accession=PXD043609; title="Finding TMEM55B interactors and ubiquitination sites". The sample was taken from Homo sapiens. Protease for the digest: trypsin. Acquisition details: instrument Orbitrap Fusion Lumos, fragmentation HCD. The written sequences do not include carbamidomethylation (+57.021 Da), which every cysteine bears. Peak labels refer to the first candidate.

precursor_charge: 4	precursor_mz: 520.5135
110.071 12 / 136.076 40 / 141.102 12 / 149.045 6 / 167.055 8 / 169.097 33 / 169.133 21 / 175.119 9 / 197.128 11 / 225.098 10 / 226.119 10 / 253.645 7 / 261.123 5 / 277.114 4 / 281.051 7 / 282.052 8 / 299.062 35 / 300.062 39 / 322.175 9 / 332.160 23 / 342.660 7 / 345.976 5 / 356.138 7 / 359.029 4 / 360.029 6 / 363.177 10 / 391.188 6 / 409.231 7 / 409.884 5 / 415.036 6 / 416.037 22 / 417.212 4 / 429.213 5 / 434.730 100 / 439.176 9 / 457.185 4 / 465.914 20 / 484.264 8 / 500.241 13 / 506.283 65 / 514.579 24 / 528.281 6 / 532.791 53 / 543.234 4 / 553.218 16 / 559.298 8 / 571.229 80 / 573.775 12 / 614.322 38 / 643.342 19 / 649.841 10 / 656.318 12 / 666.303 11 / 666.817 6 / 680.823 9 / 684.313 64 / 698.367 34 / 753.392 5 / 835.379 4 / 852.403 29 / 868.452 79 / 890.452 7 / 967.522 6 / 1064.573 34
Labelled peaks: 175.119 [y1 +R], 409.231 [y3 +PH], 506.283 [y4 +P], 253.645 [y4++], 643.342 [y5 +H], 322.175 [y5++], 868.452 [y7 +PQ], 434.730 [y7++], 967.522 [y8 +V], 484.264 [y8++], 1064.573 [y9 +P], 532.791 [y9++], 614.322 [y10++ +Y], 409.884 [y10+++], 649.841 [y11++ +A], 698.367 [y12++ +P], 465.914 [y12+++], 225.098 [b2 +HS], 356.138 [b3 +M], 457.185 [b4 +T], 571.229 [b5 +N], 684.313 [b6 +L], 342.660 [b6++], 391.188 [b7++ +P], 852.403 [b8 +A], 439.176 [b4-H2O], 553.218 [b5-H2O], 277.114 [b5-H2O++], 666.303 [b6-H2O], 835.379 [b8-NH3], 543.234 [a5], 656.318 [a6], 141.102 [int PA-CO], 169.097 [int PA], 169.133 [int PV-CO], 197.128 [int PV], 226.119 [int PQ], 261.123 [int YP], 332.160 [int PAY], 363.177 [int PQH], 429.213 [int PAYP], 528.281 [int PAYPV], 559.298 [int PVPQH], 110.071 [immonium H], 136.076 [immonium Y]
Call: HSMTNLPAYPVPQHPPHR
Confidence in the match: 99%
Modifications: none
Mass error: -0.9 ppm
Cleavages seen: 14 of 17
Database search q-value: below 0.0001
Source protein: Probable E3 ubiquitin-protein ligase DTX2 (DTX2, Q86UW9)
Organism: Homo sapiens